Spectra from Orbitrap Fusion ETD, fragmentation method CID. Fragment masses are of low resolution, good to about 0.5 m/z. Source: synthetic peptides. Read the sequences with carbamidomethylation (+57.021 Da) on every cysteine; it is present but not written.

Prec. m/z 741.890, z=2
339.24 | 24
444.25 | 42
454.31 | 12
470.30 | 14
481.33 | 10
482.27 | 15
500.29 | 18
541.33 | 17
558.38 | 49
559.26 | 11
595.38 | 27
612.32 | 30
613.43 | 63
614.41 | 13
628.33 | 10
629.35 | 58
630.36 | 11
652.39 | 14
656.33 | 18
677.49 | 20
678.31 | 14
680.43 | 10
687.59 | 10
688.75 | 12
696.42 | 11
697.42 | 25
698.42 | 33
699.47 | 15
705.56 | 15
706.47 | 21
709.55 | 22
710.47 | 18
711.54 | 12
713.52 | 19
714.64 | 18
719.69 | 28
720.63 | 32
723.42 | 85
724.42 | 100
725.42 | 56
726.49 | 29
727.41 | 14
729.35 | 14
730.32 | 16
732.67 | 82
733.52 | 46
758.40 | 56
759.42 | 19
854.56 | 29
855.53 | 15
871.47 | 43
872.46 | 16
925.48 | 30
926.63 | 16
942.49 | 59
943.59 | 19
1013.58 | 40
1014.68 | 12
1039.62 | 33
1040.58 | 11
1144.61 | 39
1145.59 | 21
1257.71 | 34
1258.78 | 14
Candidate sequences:
* PQIMAALEANPTAR (prob. 99%)
Modifications: none
Matched intensity: 52%
Backbone bonds with an ion: 9 of 13
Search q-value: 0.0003
Observed mass: 1481.765 Da
Residues whose order the peaks leave open: P1-Q2, P11-R14
Fragment matches:
339.24 | 24 <b3>
444.25 | 42 <y4>
454.31 | 12 <?>
470.30 | 14 <b4>
481.33 | 10 <?>
482.27 | 15 <?>
500.29 | 18 <?>
541.33 | 17 <b5>
558.38 | 49 <y5>
559.26 | 11 <y5 iso1>
595.38 | 27 <b6-NH3>
612.32 | 30 <b6>
613.43 | 63 <?>
614.41 | 13 <?>
628.33 | 10 <?>
629.35 | 58 <y6>
630.36 | 11 <y6 iso1>
652.39 | 14 <?>
656.33 | 18 <?>
677.49 | 20 <?>
678.31 | 14 <?>
680.43 | 10 <?>
687.59 | 10 <?>
688.75 | 12 <?>
696.42 | 11 <?>
697.42 | 25 <a7>
698.42 | 33 <?>
699.47 | 15 <?>
705.56 | 15 <?>
706.47 | 21 <?>
709.55 | 22 <?>
710.47 | 18 <?>
711.54 | 12 <?>
713.52 | 19 <?>
714.64 | 18 <?>
719.69 | 28 <?>
720.63 | 32 <?>
723.42 | 85 <?>
724.42 | 100 <?>
725.42 | 56 <?>
726.49 | 29 <?>
727.41 | 14 <?>
729.35 | 14 <?>
730.32 | 16 <?>
732.67 | 82 <precursor-H2O 2+>
733.52 | 46 <?>
758.40 | 56 <y7>
759.42 | 19 <y7 iso1>
854.56 | 29 <b8>
855.53 | 15 <b8 iso1>
871.47 | 43 <y8>
872.46 | 16 <y8 iso1>
925.48 | 30 <b9>
926.63 | 16 <b9 iso1>
942.49 | 59 <y9>
943.59 | 19 <y9 iso1>
1013.58 | 40 <y10>
1014.68 | 12 <y10 iso1>
1039.62 | 33 <b10>
1040.58 | 11 <b10 iso1>
1144.61 | 39 <y11>
1145.59 | 21 <y11 iso1>
1257.71 | 34 <y12>
1258.78 | 14 <y12 iso1>